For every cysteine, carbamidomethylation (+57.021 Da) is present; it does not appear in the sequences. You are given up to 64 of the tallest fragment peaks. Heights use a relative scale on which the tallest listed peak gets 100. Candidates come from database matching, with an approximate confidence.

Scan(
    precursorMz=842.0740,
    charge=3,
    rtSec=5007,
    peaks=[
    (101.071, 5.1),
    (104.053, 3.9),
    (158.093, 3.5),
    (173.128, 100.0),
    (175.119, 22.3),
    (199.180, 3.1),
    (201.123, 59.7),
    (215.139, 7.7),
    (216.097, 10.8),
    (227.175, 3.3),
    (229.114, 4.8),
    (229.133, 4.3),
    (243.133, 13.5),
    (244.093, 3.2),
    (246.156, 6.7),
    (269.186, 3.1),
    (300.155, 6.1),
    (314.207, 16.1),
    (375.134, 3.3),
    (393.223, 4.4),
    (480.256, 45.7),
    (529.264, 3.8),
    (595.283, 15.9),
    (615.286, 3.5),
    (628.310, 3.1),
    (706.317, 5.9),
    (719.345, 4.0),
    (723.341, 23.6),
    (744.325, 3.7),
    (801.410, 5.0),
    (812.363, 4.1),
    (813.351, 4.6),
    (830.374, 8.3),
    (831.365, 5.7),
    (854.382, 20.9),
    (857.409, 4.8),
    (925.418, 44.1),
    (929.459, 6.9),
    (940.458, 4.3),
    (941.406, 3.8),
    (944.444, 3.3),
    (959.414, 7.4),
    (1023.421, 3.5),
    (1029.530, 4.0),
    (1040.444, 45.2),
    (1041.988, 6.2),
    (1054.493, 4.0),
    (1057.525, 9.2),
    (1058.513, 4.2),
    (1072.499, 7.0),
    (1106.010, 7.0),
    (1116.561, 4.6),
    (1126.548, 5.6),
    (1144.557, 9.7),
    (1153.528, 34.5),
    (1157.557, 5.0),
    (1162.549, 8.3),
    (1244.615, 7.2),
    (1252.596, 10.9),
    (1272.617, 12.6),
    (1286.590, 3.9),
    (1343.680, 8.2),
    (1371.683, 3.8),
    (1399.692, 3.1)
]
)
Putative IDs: {"SLLESDRQQSQVLDAMQDSFAR": "confident, 99%"}
PTMs: none; Molecular formula: C104H170N32O39S; Error: -0.9 ppm; Share of listed intensity explained: 86%; From protein: Clusterin (Clu, Q06890); Residues: 160-181; Observed mass: 2523.200 Da; Specificity: one end was not made by the enzyme
Assignments: 101.071 [imm. Q], 104.053 [imm. M], 158.093 [y1-NH3], 173.128 [a2], 175.119 [y1], 199.180 [internal LL-CO], 201.123 [b2], 215.139 [internal LE-CO], 216.097 [internal QS], 227.175 [internal LL], 243.133 [internal LE], 244.093 [internal QD], 246.156 [y2], 300.155 [internal LDA], 314.207 [b3], 375.134 [internal MQD], 393.223 [y3], 480.256 [y4], 529.264 [b9(2+)], 595.283 [y5], 706.317 [y6-NH3], 723.341 [y6], 801.410 [b7], 854.382 [y7], 925.418 [y8], 929.459 [b8], 940.458 [y16(2+)], 1023.421 [y9-NH3], 1029.530 [a9], 1040.444 [y9], 1057.525 [b9], 1106.010 [y19(2+)], 1116.561 [a10], 1126.548 [b10-H2O], 1144.557 [b10], 1153.528 [y10], 1162.549 [y20(2+)], 1244.615 [a11], 1252.596 [y11], 1272.617 [b11], 1343.680 [a12], 1371.683 [b12]

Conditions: The sample was prepared from Mus musculus. The study maps site-specific N-glycoforms across six mouse tissues (kidney, liver, pancreas, spleen, stomach, testis) to compare glycan heterogeneity between tissues. It uses an MS1-based glycopeptide detection method (Glyco-RIDGE). Glycopeptides were desialylated and some were fractionated on reversed-phase (ODS) before LC-MS. Sample conditions: material: stomach. The enzyme used for digestion was trypsin. The peptides were measured on LTQ Orbitrap Velos.